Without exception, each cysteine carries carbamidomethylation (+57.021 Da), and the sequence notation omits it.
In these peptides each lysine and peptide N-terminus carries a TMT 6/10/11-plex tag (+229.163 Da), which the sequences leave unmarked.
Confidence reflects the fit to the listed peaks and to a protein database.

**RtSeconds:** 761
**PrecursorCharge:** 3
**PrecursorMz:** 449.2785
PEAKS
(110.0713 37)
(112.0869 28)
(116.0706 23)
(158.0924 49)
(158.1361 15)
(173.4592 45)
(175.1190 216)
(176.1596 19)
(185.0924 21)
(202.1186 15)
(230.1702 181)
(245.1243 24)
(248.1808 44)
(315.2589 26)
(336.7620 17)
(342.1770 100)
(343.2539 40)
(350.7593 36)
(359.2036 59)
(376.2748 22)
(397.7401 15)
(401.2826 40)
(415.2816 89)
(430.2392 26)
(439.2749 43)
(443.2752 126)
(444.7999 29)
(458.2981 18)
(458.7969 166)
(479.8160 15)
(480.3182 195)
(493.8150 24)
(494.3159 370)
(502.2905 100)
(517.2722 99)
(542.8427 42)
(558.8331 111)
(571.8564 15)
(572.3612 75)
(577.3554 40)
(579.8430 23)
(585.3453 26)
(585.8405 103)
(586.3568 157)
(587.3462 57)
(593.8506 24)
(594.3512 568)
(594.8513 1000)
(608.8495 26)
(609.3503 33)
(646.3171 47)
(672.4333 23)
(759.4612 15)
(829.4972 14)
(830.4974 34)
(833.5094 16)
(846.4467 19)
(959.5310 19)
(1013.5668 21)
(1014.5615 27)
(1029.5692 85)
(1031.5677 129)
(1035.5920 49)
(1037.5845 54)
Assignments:
112.09 → Imm-R-NH3
158.09 → y1-NH3
175.12 → y1
230.17 → tag ion
245.12 → y2-NH3
315.26 → a1
342.18 → y3-NH3
343.25 → b1
350.76 → b2^2+
359.20 → y3
415.28 → b3^2+
430.24 → y4
443.28 → precursor-H2O^3+
458.80 → b4^2+
494.32 → b5^2+
502.29 → y7^2+
517.27 → y5
542.84 → b6^2+
577.36 → b7-H2O^2+
586.36 → b7^2+
646.32 → y6
Best candidate: LKESAPSR (prob. 99%)
Modifications: only the fixed ones; Monoisotopic mass: 1344.8131 Da; Matched intensity: 39%; Bonds covered: 7 of 7; From protein: Retinol dehydrogenase 11 (RDH11, Q8TC12); Species: Homo sapiens; Order not shown by the fragments: none

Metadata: Organism: Homo sapiens. Sample details: material: sperm from semen; clinical group: normal. The sample was digested using trypsin. These are HCD spectra acquired on Orbitrap Fusion.